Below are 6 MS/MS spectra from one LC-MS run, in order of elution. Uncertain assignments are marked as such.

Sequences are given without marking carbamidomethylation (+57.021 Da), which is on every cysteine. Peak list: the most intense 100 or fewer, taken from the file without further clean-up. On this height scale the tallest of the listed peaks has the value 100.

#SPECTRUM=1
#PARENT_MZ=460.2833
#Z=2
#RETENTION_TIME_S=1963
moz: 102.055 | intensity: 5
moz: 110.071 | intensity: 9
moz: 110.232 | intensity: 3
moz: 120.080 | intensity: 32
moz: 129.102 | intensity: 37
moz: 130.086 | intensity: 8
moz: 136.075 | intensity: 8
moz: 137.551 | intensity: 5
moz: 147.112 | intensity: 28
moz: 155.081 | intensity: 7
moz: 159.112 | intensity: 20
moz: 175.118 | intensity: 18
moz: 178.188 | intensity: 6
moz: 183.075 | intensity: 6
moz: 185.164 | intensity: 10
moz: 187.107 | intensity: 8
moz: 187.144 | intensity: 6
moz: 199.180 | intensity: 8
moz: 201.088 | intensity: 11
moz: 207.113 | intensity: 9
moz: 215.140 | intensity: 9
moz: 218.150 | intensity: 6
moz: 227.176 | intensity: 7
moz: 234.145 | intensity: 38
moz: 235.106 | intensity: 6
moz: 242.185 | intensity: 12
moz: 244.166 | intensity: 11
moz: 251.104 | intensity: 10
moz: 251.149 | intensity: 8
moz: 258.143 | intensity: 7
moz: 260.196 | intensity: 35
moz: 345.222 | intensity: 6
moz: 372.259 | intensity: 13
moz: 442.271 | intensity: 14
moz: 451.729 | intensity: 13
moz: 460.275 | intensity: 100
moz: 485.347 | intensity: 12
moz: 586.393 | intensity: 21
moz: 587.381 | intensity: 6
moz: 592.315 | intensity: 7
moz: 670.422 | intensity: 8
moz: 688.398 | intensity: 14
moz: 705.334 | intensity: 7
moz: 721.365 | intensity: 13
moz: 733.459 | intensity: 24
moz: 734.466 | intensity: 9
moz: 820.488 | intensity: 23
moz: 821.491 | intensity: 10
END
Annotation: 120.080 = Imm-F, 129.102 = y1-H2O, 130.086 = y1-NH3, 147.112 = y1, 159.112 = a2, 187.107 = b2, 244.166 = y2, 372.259 = y3, 485.347 = y4, 586.393 = y5, 733.459 = y6, 734.466 = y6 13C, 820.488 = y7, 821.491 = y7 13C
Possible sequences:
  VSFTIKPK (99%)
Theoretical neutral mass: 918.5539 Da
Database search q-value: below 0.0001
Protein's organism: Homo sapiens
Neutral mass: 918.552 Da

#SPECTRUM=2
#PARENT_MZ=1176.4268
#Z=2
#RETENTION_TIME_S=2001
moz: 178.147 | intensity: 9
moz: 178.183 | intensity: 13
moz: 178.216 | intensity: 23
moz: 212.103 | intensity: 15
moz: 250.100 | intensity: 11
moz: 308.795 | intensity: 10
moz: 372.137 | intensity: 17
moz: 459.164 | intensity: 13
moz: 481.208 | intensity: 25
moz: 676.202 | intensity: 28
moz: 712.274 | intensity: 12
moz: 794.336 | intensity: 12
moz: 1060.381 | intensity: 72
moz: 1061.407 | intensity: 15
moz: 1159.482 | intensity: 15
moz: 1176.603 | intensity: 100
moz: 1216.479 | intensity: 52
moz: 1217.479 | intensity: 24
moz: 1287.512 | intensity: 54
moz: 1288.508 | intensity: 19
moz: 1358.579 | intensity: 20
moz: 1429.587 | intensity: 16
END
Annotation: 212.103 = internal PN, 459.164 = internal PNCS, 481.208 = y4, 676.202 = b5, 712.274 = y6, 1060.381 = y9, 1216.479 = y11, 1217.479 = y11 13C, 1287.512 = y12, 1288.508 = y12 13C, 1429.587 = y14
Possible sequences:
  [Acetyl]-M[Oxidation]DPNCSCAAAGVSCTCASSCK (90%)
Theoretical neutral mass: 2350.8415 Da
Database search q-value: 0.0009
Protein's organism: Homo sapiens
Neutral mass: 2350.839 Da

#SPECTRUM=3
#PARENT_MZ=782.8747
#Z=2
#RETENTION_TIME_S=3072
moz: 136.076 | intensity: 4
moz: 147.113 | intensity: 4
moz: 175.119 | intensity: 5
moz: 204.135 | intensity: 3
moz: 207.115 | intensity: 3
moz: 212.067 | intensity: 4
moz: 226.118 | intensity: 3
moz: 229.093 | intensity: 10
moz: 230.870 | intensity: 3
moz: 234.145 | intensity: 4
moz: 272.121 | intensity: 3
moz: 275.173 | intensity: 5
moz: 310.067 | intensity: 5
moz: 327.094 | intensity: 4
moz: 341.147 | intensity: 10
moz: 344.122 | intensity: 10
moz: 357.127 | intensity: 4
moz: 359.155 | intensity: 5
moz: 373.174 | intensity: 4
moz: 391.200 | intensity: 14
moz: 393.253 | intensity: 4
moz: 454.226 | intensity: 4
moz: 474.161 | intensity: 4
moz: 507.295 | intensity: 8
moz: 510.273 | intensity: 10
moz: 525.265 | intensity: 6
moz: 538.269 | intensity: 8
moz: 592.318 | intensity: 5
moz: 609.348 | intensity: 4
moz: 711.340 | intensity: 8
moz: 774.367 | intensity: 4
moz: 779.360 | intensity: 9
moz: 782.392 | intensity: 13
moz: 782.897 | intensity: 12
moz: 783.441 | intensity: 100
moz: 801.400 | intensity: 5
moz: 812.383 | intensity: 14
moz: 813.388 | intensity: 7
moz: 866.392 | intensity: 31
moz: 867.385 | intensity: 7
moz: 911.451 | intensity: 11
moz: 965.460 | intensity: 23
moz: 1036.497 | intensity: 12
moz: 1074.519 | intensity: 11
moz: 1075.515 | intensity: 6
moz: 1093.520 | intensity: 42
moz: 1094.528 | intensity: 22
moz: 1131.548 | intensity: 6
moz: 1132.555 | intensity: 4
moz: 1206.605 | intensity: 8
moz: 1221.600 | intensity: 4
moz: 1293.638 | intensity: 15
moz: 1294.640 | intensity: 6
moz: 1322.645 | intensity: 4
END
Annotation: 175.119 = y1, 341.147 = b4-H2O, 359.155 = b4, 774.367 = parent-NH3^2, 779.360 = y7, 866.392 = y8, 965.460 = y9, 1036.497 = y10, 1093.520 = y11, 1094.528 = y11 13C, 1206.605 = y12, 1293.638 = y13, 1294.640 = y13 13C
Possible sequences:
  DGVSLGAVSSTEEASR (99%)
Theoretical neutral mass: 1563.7376 Da
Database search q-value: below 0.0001
Protein's organism: Homo sapiens
Neutral mass: 1563.735 Da
Further peaks fit a co-eluting peptide: NNDFYVTGESYAGK [z=2] - 147.113 = y1, 204.135 = y2, 229.093 = b2, 275.173 = y3, 344.122 = b3, 711.340 = y7, 812.383 = y8, 911.451 = y9, 1074.519 = y10

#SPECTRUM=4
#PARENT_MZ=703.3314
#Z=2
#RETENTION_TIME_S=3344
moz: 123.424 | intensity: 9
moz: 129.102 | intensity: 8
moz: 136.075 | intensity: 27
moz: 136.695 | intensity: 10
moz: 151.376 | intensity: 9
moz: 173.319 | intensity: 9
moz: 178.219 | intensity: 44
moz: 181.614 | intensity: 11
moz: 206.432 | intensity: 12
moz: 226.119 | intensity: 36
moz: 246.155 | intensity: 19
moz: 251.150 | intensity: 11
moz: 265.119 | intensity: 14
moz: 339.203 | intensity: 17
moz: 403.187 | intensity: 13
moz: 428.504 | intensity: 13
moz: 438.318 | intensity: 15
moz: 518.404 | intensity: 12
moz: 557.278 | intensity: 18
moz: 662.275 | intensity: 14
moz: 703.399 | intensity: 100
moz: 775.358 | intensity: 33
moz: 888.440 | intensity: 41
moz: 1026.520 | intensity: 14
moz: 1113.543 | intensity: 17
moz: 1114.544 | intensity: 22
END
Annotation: 136.075 = Imm-Y, 226.119 = internal PQ, 246.155 = y2, 265.119 = a2, 339.203 = internal PQL, 557.278 = y10^2, 662.275 = y6, 775.358 = y7, 888.440 = y8, 1113.543 = y10, 1114.544 = y10 13C
Possible sequences:
  YEPQLLADDDAR (90%)
Theoretical neutral mass: 1404.6521 Da
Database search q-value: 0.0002
Protein's organism: Homo sapiens
Neutral mass: 1404.648 Da

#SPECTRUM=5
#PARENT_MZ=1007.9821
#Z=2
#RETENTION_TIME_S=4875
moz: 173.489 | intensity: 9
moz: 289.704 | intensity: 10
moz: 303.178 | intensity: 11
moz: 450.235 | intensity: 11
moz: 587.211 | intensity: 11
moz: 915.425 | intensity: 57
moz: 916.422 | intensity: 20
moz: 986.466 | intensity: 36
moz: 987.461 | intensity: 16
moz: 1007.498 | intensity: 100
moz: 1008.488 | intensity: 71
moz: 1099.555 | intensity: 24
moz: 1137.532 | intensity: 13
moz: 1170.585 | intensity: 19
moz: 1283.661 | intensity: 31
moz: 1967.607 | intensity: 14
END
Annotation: 303.178 = y3, 915.425 = y10, 916.422 = y10 13C, 986.466 = y11, 987.461 = y11 13C, 1099.555 = y12, 1170.585 = y13, 1283.661 = y14
Possible sequences:
  GSGDVCGVLALAPGTNAGDGAR (90%)
Theoretical neutral mass: 2013.9538 Da
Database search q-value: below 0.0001
Protein's organism: Homo sapiens
Neutral mass: 2013.950 Da

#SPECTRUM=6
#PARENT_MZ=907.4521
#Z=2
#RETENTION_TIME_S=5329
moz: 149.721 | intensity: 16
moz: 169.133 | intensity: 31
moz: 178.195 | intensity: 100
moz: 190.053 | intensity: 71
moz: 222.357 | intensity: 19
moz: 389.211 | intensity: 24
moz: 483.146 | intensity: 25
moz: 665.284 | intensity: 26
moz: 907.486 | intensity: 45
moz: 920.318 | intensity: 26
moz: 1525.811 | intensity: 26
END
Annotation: 190.053 = b1, 389.211 = y3, 1525.811 = y14
Possible sequences:
  [Acetyl]-M[Oxidation]VPVENTEGPSLLNQK (60%)
Neutral mass: 1812.890 Da

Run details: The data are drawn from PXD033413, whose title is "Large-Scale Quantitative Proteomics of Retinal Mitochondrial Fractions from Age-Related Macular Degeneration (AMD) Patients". The sample material stems from Homo sapiens. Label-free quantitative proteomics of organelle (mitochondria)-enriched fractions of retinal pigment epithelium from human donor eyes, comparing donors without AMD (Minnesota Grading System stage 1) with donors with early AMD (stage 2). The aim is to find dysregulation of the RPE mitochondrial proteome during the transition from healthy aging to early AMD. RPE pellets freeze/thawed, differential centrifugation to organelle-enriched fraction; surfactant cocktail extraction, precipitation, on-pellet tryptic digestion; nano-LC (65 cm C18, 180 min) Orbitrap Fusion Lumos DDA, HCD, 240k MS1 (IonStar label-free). Sample details: material: retinal pigment epithelium, organelle-enriched fraction; clinical group: early AMD (Minnesota Grading System stage 2). Digestion of the proteins employed trypsin. Analysis was carried out on Orbitrap Fusion Lumos.